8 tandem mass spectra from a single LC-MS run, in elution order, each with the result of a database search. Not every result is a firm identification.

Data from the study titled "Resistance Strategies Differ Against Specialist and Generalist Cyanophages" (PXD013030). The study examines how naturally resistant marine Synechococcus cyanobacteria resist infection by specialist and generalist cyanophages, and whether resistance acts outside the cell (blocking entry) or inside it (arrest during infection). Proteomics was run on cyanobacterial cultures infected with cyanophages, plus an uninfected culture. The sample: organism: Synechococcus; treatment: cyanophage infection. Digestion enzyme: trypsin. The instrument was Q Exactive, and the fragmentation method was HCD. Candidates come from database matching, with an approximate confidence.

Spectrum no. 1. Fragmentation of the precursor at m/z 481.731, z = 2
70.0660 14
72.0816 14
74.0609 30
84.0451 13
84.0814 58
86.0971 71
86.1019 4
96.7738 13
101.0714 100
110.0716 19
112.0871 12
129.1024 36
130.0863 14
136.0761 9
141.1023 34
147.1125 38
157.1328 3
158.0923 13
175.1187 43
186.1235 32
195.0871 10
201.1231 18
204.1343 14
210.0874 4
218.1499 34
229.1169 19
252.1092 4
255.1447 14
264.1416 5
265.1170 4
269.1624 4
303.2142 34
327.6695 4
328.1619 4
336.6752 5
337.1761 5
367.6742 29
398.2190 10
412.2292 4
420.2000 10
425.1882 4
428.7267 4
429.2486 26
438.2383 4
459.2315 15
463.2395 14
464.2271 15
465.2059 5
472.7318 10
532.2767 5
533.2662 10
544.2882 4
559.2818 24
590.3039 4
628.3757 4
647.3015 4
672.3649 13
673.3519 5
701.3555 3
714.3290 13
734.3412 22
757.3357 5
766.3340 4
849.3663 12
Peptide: LDSNN[+0.9840]DKR - favoured, 65%; LDSN[+0.9840]NDKR - outside chance, 30%
Precursor neutral mass: 961.447 Da
Marked peaks (first sequence):
70.0660 14 n/a
72.0816 14 n/a
74.0609 30 n/a
84.0451 13 n/a
84.0814 58 imm K-NH3
86.0971 71 imm L/I
86.1019 4 n/a
96.7738 13 n/a
101.0714 100 n/a
110.0716 19 n/a
112.0871 12 imm R-NH3
129.1024 36 n/a
130.0863 14 n/a
136.0761 9 n/a
141.1023 34 n/a
147.1125 38 n/a
157.1328 3 n/a
158.0923 13 y_1-NH3+
175.1187 43 y_1+
186.1235 32 n/a
195.0871 10 n/a
201.1231 18 a_2+
204.1343 14 n/a
210.0874 4 n/a
218.1499 34 n/a
229.1169 19 b_2+
252.1092 4 n/a
255.1447 14 n/a
264.1416 5 n/a
265.1170 4 n/a
269.1624 4 n/a
303.2142 34 y_2+
327.6695 4 n/a
328.1619 4 n/a
336.6752 5 n/a
337.1761 5 n/a
367.6742 29 y_6++
398.2190 10 n/a
412.2292 4 n/a
420.2000 10 n/a
425.1882 4 y_7++
428.7267 4 n/a
429.2486 26 n/a
438.2383 4 n/a
459.2315 15 n/a
463.2395 14 n/a
464.2271 15 n/a
465.2059 5 n/a
472.7318 10 n/a
532.2767 5 n/a
533.2662 10 y_4+
544.2882 4 n/a
559.2818 24 n/a
590.3039 4 n/a
628.3757 4 n/a
647.3015 4 n/a
672.3649 13 n/a
673.3519 5 n/a
701.3555 3 n/a
714.3290 13 n/a
734.3412 22 y_6+
757.3357 5 n/a
766.3340 4 n/a
849.3663 12 y_7+

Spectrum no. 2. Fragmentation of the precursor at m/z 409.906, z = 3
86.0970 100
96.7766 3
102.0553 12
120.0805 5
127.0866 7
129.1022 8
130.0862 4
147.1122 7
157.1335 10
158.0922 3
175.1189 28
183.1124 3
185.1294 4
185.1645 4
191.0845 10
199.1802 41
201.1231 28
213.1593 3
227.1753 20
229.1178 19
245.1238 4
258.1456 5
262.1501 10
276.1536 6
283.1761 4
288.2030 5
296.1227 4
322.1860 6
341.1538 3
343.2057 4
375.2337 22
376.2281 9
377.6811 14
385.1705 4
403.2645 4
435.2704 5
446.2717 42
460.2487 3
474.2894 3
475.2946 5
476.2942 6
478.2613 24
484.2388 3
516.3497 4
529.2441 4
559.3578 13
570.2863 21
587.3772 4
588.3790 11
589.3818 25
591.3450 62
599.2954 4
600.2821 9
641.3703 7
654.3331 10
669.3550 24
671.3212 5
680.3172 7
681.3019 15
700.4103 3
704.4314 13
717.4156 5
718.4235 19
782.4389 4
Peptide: KPTGE[+57.0215]VLAISR - outside chance, 15%; K[+57.0215]PTGEVLAISR - outside chance, 15%; [+57.0215]-KPTGEVLAISR - outside chance, 5%; none of these - favoured, 65%
Precursor neutral mass: 1226.696 Da
Marked peaks (first sequence):
86.0970 100 imm L/I
96.7766 3 n/a
102.0553 12 n/a
120.0805 5 n/a
127.0866 7 n/a
129.1022 8 n/a
130.0862 4 n/a
147.1122 7 n/a
157.1335 10 n/a
158.0922 3 y_1-NH3+
175.1189 28 y_1+
183.1124 3 n/a
185.1294 4 n/a
185.1645 4 n/a
191.0845 10 n/a
199.1802 41 n/a
201.1231 28 n/a
213.1593 3 n/a
227.1753 20 n/a
229.1178 19 n/a
245.1238 4 y_2-NH3+
258.1456 5 n/a
262.1501 10 y_2+
276.1536 6 n/a
283.1761 4 n/a
288.2030 5 n/a
296.1227 4 n/a
322.1860 6 n/a
341.1538 3 n/a
343.2057 4 n/a
375.2337 22 y_3+
376.2281 9 n/a
377.6811 14 n/a
385.1705 4 n/a
403.2645 4 n/a
435.2704 5 n/a
446.2717 42 y_4+
460.2487 3 n/a
474.2894 3 n/a
475.2946 5 n/a
476.2942 6 n/a
478.2613 24 n/a
484.2388 3 n/a
516.3497 4 n/a
529.2441 4 n/a
559.3578 13 y_5+
570.2863 21 b_5+
587.3772 4 n/a
588.3790 11 n/a
589.3818 25 n/a
591.3450 62 n/a
599.2954 4 n/a
600.2821 9 n/a
641.3703 7 n/a
654.3331 10 n/a
669.3550 24 b_6+
671.3212 5 n/a
680.3172 7 n/a
681.3019 15 n/a
700.4103 3 n/a
704.4314 13 n/a
717.4156 5 n/a
718.4235 19 n/a
782.4389 4 b_7+

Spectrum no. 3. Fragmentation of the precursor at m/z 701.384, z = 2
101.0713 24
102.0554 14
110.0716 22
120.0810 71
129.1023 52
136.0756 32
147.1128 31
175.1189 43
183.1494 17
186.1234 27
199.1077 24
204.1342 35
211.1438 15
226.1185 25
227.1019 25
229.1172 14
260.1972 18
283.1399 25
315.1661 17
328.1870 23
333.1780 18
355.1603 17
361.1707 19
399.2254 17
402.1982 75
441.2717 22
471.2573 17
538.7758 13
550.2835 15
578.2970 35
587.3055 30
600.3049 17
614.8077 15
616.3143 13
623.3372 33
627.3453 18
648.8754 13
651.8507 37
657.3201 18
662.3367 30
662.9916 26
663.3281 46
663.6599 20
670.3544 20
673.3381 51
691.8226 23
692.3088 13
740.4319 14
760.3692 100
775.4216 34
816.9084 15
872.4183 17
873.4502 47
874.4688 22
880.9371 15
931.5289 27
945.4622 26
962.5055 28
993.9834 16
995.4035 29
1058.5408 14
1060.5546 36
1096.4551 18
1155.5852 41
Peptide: VGK[+57.0215]EGVISLEEGK - favoured, 70%; none of these - outside chance, 30%
Precursor neutral mass: 1400.753 Da
Marked peaks:
101.0713 24 n/a
102.0554 14 imm E
110.0716 22 n/a
120.0810 71 n/a
129.1023 52 a_2+
136.0756 32 n/a
147.1128 31 y_1+
175.1189 43 n/a
183.1494 17 n/a
186.1234 27 y_2-H2O+
199.1077 24 n/a
204.1342 35 y_2+
211.1438 15 n/a
226.1185 25 n/a
227.1019 25 n/a
229.1172 14 n/a
260.1972 18 n/a
283.1399 25 n/a
315.1661 17 y_3-H2O+
328.1870 23 n/a
333.1780 18 y_3+
355.1603 17 n/a
361.1707 19 n/a
399.2254 17 internal EGVI
402.1982 75 n/a
441.2717 22 n/a
471.2573 17 b_4+
538.7758 13 n/a
550.2835 15 n/a
578.2970 35 n/a
587.3055 30 n/a
600.3049 17 n/a
614.8077 15 n/a
616.3143 13 n/a
623.3372 33 y_11++
627.3453 18 b_6+
648.8754 13 n/a
651.8507 37 y_12++
657.3201 18 n/a
662.3367 30 y_6+
662.9916 26 n/a
663.3281 46 n/a
663.6599 20 n/a
670.3544 20 n/a
673.3381 51 n/a
691.8226 23 n/a
692.3088 13 n/a
740.4319 14 b_7+
760.3692 100 n/a
775.4216 34 y_7+
816.9084 15 n/a
872.4183 17 n/a
873.4502 47 n/a
874.4688 22 n/a
880.9371 15 n/a
931.5289 27 n/a
945.4622 26 n/a
962.5055 28 n/a
993.9834 16 n/a
995.4035 29 n/a
1058.5408 14 n/a
1060.5546 36 y_10+
1096.4551 18 n/a
1155.5852 41 n/a

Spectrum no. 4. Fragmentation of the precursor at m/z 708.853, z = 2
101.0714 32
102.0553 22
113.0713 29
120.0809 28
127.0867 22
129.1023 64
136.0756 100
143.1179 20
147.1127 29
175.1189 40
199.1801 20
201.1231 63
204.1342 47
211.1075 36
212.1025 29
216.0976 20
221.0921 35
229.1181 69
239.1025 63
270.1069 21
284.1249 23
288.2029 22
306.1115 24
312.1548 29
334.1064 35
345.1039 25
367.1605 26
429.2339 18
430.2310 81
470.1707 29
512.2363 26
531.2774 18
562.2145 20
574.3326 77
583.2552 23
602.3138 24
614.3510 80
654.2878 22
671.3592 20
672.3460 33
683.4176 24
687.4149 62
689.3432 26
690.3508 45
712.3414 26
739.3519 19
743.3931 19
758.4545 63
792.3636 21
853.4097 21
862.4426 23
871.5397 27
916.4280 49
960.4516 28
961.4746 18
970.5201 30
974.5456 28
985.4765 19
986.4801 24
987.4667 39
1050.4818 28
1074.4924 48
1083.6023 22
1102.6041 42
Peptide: DLLSAGFAEEHAR isolated at M+1 - secure, 99%
Mods: none; Precursor neutral mass: 1415.691 Da (M+1 peak)
Marked peaks:
101.0714 32 n/a
102.0553 22 imm E
113.0713 29 n/a
120.0809 28 imm F
127.0867 22 n/a
129.1023 64 n/a
136.0756 100 n/a
143.1179 20 n/a
147.1127 29 n/a
175.1189 40 y_1+
199.1801 20 n/a
201.1231 63 a_2+
204.1342 47 n/a
211.1075 36 b_2-H2O+
212.1025 29 n/a
216.0976 20 n/a
221.0921 35 n/a
229.1181 69 b_2+
239.1025 63 n/a
270.1069 21 n/a
284.1249 23 n/a
288.2029 22 n/a
306.1115 24 n/a
312.1548 29 n/a
334.1064 35 n/a
345.1039 25 n/a
367.1605 26 n/a
429.2339 18 b_4+
430.2310 81 n/a
470.1707 29 n/a
512.2363 26 n/a
531.2774 18 n/a
562.2145 20 n/a
574.3326 77 n/a
583.2552 23 n/a
602.3138 24 n/a
614.3510 80 n/a
654.2878 22 n/a
671.3592 20 n/a
672.3460 33 n/a
683.4176 24 n/a
687.4149 62 n/a
689.3432 26 n/a
690.3508 45 n/a
712.3414 26 y_6+
739.3519 19 n/a
743.3931 19 n/a
758.4545 63 n/a
792.3636 21 n/a
853.4097 21 n/a
862.4426 23 n/a
871.5397 27 n/a
916.4280 49 y_8+
960.4516 28 n/a
961.4746 18 n/a
970.5201 30 n/a
974.5456 28 n/a
985.4765 19 n/a
986.4801 24 n/a
987.4667 39 y_9+
1050.4818 28 n/a
1074.4924 48 y_10+
1083.6023 22 n/a
1102.6041 42 n/a

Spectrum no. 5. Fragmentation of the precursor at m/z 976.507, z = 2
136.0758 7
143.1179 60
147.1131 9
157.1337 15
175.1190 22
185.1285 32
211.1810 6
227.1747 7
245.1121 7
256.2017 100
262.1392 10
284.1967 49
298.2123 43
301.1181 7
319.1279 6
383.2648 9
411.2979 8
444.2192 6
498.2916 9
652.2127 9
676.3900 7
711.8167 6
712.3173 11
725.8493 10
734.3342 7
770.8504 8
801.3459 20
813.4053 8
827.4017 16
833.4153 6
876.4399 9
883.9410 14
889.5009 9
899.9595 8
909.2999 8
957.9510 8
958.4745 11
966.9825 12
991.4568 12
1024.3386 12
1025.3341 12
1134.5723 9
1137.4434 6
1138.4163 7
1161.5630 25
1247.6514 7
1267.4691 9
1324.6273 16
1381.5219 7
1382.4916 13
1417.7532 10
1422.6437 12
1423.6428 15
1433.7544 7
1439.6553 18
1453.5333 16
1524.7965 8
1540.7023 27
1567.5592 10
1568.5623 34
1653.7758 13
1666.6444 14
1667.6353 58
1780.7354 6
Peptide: ALILTDYGIDEEKDIDK isolated at M+1 - secure, 99%
Mods: none; Precursor neutral mass: 1950.999 Da (M+1 peak)
Marked peaks:
136.0758 7 imm Y
143.1179 60 n/a
147.1131 9 y_1+
157.1337 15 a_2+
175.1190 22 n/a
185.1285 32 b_2+
211.1810 6 n/a
227.1747 7 n/a
245.1121 7 y_2-NH3+
256.2017 100 n/a
262.1392 10 y_2+
284.1967 49 n/a
298.2123 43 b_3+
301.1181 7 n/a
319.1279 6 n/a
383.2648 9 n/a
411.2979 8 b_4+
444.2192 6 n/a
498.2916 9 n/a
652.2127 9 n/a
676.3900 7 n/a
711.8167 6 y_12-NH3++
712.3173 11 y_12-NH3++ iso1
725.8493 10 n/a
734.3342 7 n/a
770.8504 8 y_13++
801.3459 20 n/a
813.4053 8 n/a
827.4017 16 y_14++
833.4153 6 n/a
876.4399 9 y_7+
883.9410 14 y_15++
889.5009 9 n/a
899.9595 8 n/a
909.2999 8 n/a
957.9510 8 n/a
958.4745 11 n/a
966.9825 12 n/a
991.4568 12 y_8+
1024.3386 12 n/a
1025.3341 12 n/a
1134.5723 9 n/a
1137.4434 6 n/a
1138.4163 7 n/a
1161.5630 25 y_10+
1247.6514 7 n/a
1267.4691 9 n/a
1324.6273 16 y_11+
1381.5219 7 n/a
1382.4916 13 n/a
1417.7532 10 n/a
1422.6437 12 n/a
1423.6428 15 n/a
1433.7544 7 n/a
1439.6553 18 y_12+
1453.5333 16 n/a
1524.7965 8 n/a
1540.7023 27 y_13+
1567.5592 10 n/a
1568.5623 34 n/a
1653.7758 13 y_14+
1666.6444 14 n/a
1667.6353 58 n/a
1780.7354 6 n/a

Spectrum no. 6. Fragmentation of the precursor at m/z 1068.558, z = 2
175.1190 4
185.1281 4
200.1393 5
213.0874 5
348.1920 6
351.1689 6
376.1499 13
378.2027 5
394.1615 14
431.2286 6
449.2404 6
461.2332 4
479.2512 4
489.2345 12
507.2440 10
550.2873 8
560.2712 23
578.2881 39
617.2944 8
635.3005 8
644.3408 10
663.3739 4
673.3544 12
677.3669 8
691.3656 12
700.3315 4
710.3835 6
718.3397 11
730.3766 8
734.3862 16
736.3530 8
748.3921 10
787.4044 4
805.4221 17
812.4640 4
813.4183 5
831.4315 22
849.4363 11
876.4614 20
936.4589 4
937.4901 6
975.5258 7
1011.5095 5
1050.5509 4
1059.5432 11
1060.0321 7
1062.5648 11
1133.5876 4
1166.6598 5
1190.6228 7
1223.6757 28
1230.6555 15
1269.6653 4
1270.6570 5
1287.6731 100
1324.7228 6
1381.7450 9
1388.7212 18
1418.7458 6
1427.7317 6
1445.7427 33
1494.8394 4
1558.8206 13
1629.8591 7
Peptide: none found
Precursor neutral mass: 2135.101 Da

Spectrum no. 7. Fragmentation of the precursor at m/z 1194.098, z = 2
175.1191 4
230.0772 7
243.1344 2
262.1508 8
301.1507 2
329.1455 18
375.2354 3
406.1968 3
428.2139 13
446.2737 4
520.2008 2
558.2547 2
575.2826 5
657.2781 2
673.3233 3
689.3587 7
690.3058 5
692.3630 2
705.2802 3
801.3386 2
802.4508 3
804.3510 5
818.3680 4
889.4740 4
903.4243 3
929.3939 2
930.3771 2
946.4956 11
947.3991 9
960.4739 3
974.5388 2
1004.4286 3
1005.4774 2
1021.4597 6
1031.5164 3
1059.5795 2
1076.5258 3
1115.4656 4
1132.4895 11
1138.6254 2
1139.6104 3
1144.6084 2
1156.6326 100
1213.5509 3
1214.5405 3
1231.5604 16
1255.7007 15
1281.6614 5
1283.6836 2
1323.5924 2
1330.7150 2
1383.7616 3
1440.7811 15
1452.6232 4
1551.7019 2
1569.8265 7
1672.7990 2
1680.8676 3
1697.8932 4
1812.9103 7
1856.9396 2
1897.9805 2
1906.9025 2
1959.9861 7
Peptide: [+57.0215]-GDVVFDQEGQVPLGSINEAISR - uncertain, 45%; GD[+57.0215]VVFDQEGQVPLGSINEAISR - outside chance, 25%; none of these - outside chance, 30%
Precursor neutral mass: 2386.181 Da
Marked peaks (first sequence):
175.1191 4 y_1+
230.0772 7 b_2+
243.1344 2 n/a
262.1508 8 y_2+
301.1507 2 a_3+
329.1455 18 b_3+
375.2354 3 y_3+
406.1968 3 n/a
428.2139 13 b_4+
446.2737 4 y_4+
520.2008 2 internal FDQE
558.2547 2 n/a
575.2826 5 b_5+
657.2781 2 n/a
673.3233 3 n/a
689.3587 7 y_6+
690.3058 5 b_6+
692.3630 2 n/a
705.2802 3 n/a
801.3386 2 b_7-NH3+
802.4508 3 n/a
804.3510 5 n/a
818.3680 4 b_7+
889.4740 4 y_8+
903.4243 3 n/a
929.3939 2 b_8-H2O+
930.3771 2 b_8-NH3+
946.4956 11 y_9+
947.3991 9 n/a
960.4739 3 n/a
974.5388 2 n/a
1004.4286 3 b_9+
1005.4774 2 n/a
1021.4597 6 n/a
1031.5164 3 n/a
1059.5795 2 y_10+
1076.5258 3 n/a
1115.4656 4 b_10-NH3+
1132.4895 11 b_10+
1138.6254 2 y_11-H2O+
1139.6104 3 y_11-NH3+
1144.6084 2 n/a
1156.6326 100 y_11+
1213.5509 3 b_11-H2O+
1214.5405 3 b_11-NH3+
1231.5604 16 b_11+
1255.7007 15 y_12+
1281.6614 5 n/a
1283.6836 2 n/a
1323.5924 2 n/a
1330.7150 2 n/a
1383.7616 3 y_13+
1440.7811 15 y_14+
1452.6232 4 n/a
1551.7019 2 n/a
1569.8265 7 y_15+
1672.7990 2 n/a
1680.8676 3 y_16-NH3+
1697.8932 4 y_16+
1812.9103 7 n/a
1856.9396 2 n/a
1897.9805 2 n/a
1906.9025 2 n/a
1959.9861 7 y_18+

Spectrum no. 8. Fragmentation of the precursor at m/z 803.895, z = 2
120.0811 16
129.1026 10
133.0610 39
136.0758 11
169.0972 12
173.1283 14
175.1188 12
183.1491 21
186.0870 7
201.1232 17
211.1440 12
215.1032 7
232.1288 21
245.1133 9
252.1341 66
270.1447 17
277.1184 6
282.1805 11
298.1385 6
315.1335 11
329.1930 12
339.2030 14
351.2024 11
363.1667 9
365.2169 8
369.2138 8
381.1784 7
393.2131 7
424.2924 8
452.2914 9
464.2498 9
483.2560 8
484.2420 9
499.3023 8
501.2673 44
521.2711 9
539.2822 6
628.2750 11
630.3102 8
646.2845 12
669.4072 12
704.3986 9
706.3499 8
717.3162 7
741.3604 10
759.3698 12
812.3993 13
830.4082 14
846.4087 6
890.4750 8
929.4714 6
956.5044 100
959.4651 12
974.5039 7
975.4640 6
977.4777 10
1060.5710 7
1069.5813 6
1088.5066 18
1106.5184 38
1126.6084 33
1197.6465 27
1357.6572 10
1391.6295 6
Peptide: LGTDAGMLAFEPATVN - probable, 90%
Mods: none; Precursor neutral mass: 1605.775 Da
Marked peaks:
120.0811 16 imm F
129.1026 10 n/a
133.0610 39 y_1+
136.0758 11 n/a
169.0972 12 n/a
173.1283 14 n/a
175.1188 12 n/a
183.1491 21 n/a
186.0870 7 n/a
201.1232 17 n/a
211.1440 12 n/a
215.1032 7 y_2-NH3+
232.1288 21 y_2+
245.1133 9 n/a
252.1341 66 internal PAT-H2O
270.1447 17 internal PAT
277.1184 6 n/a
282.1805 11 n/a
298.1385 6 internal EPA
315.1335 11 n/a
329.1930 12 n/a
339.2030 14 n/a
351.2024 11 n/a
363.1667 9 n/a
365.2169 8 n/a
369.2138 8 internal PATV
381.1784 7 n/a
393.2131 7 n/a
424.2924 8 n/a
452.2914 9 n/a
464.2498 9 n/a
483.2560 8 y_5-H2O+
484.2420 9 y_5-NH3+
499.3023 8 n/a
501.2673 44 y_5+
521.2711 9 n/a
539.2822 6 n/a
628.2750 11 b_7-H2O+
630.3102 8 y_6+
646.2845 12 b_7+
669.4072 12 n/a
704.3986 9 n/a
706.3499 8 n/a
717.3162 7 n/a
741.3604 10 b_8-H2O+
759.3698 12 b_8+
812.3993 13 b_9-H2O+
830.4082 14 b_9+
846.4087 6 n/a
890.4750 8 n/a
929.4714 6 n/a
956.5044 100 n/a
959.4651 12 b_10-H2O+
974.5039 7 n/a
975.4640 6 n/a
977.4777 10 b_10+
1060.5710 7 n/a
1069.5813 6 n/a
1088.5066 18 b_11-H2O+
1106.5184 38 b_11+
1126.6084 33 n/a
1197.6465 27 n/a
1357.6572 10 b_14-H2O+
1391.6295 6 n/a